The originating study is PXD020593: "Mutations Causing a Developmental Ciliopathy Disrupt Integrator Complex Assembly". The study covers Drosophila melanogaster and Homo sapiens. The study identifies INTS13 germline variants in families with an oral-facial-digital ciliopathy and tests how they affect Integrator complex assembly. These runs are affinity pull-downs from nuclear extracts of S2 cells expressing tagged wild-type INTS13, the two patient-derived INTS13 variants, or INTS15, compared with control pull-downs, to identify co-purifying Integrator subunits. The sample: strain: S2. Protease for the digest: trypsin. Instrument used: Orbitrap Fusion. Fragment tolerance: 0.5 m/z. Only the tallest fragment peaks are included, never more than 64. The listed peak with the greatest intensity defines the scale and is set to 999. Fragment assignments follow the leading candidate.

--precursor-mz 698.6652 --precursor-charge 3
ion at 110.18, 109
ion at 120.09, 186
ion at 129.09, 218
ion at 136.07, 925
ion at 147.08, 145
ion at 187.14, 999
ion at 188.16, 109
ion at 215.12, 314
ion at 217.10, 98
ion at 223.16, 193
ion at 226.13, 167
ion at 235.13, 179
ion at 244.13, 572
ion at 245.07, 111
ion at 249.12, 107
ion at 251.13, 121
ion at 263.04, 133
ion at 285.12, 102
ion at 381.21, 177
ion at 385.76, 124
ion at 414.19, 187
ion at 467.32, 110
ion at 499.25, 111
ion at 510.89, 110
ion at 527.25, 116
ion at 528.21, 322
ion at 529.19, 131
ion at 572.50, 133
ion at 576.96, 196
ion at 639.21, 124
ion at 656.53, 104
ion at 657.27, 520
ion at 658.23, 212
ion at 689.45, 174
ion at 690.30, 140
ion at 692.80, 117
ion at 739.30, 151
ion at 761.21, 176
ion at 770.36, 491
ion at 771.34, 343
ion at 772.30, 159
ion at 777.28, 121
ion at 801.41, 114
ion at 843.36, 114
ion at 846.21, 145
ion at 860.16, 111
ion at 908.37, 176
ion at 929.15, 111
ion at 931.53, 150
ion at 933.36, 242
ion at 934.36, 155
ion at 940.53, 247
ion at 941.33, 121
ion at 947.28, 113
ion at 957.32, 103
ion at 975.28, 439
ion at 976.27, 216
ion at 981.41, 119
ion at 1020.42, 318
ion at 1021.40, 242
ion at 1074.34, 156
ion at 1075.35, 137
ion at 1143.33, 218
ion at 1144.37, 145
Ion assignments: {"imm F": 120.09, "y1-H2O": 129.09, "imm Y": 136.07, "y1": 147.08, "a2": 187.14, "b2": 215.12, "y2-H2O": 226.13, "y2": 244.13, "y3": 381.21, "y6++": 385.76, "y7++": 467.32, "y8++": 510.89, "y4": 528.21, "y4 M+1": 529.19, "y5": 657.27, "y5 M+1": 658.23, "p-H2O+++": 692.80, "y6": 770.36, "y13++": 801.41, "y15-H2O++": 931.53, "y7": 933.36, "y7 M+1": 934.36, "y15++": 940.53, "b8-H2O": 957.32, "b8": 975.28, "b8 M+1": 976.27, "y8": 1020.42, "y8 M+1": 1021.40, "b9": 1074.34}
Peptide call: TLYDHTDEVSYLEFHPK
Match probability: 0.99
Competing matches: -
Calculated mass: 2092.9742 Da; Explained intensity: 62%; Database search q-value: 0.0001; Species: Drosophila melanogaster; Precursor neutral mass: 2092.974 Da